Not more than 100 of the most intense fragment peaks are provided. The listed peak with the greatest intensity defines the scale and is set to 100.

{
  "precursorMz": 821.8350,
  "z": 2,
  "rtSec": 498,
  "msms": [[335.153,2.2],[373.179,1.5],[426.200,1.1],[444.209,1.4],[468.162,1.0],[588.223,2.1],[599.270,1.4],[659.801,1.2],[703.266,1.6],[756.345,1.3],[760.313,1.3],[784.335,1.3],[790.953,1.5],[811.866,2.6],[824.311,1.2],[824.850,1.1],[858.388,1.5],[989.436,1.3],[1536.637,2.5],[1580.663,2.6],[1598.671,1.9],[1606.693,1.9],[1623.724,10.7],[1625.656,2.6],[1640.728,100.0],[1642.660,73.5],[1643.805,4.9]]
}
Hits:
  C(+39.99)SAGHSAATHEDFNR (0.35)
Identified fragments: {"989.44": "y8", "1642.66": "p"}

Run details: Origin (species): Akkermansia muciniphila ATCC BAA-835. Sample conditions: strain: ATCC BAA-835; treatment: monoculture; medium: BHI base medium; material: cell pellet; time: 24 h. Proteins were digested with trypsin. Instrument used: timsTOF Pro.